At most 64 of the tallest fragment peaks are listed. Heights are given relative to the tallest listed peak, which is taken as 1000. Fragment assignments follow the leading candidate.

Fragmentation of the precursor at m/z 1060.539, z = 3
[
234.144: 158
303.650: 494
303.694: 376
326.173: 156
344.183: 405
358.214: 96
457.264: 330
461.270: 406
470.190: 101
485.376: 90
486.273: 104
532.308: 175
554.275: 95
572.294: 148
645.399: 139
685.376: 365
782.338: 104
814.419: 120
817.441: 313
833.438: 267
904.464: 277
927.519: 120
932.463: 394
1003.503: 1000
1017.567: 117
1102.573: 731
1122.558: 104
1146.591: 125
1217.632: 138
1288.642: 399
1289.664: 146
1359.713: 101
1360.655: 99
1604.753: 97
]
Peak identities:
- y2 +SK, 234.144
- y5 +GAV, 461.270
- y6 +A, 532.308
- y7 +L, 645.399
- y9 +GD, 817.441
- y10 +D, 932.463
- y11 +A, 1003.503
- y12 +V, 1102.573
- y13 +W, 1288.642
- y17, 1604.753
- b3 +ITE, 344.183
- b4 +L, 457.264
- b6 +LD, 685.376
- b3-H2O, 326.173
- PIF internal, 358.214
- PIFQ internal, 486.273
Hits: {"ITELLDIEYPIFQGGMAWVADGDLAGAVSK": 0.98}
PTMs: none
Calculated monoisotopic mass: 3178.5897 Da
Intensity explained: 64%
Protein match: Probable nitronate monooxygenase (fabK, A0AAX1K2D7)
Residues: 5-34
Organism: Streptococcus mutans

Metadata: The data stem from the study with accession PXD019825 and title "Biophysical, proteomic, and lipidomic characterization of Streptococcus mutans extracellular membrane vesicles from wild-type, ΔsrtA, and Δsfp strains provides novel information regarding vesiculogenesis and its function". Sampled organism(s): Streptococcus mutans serotype C. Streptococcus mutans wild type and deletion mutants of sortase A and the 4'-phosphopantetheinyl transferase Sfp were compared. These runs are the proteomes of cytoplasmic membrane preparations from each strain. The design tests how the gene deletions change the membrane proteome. Sample conditions: material: cytoplasmic membrane; medium: Terleckyj defined medium; genotype: wild type. Cleavage enzyme: trypsin. Data were collected on Q Exactive HF.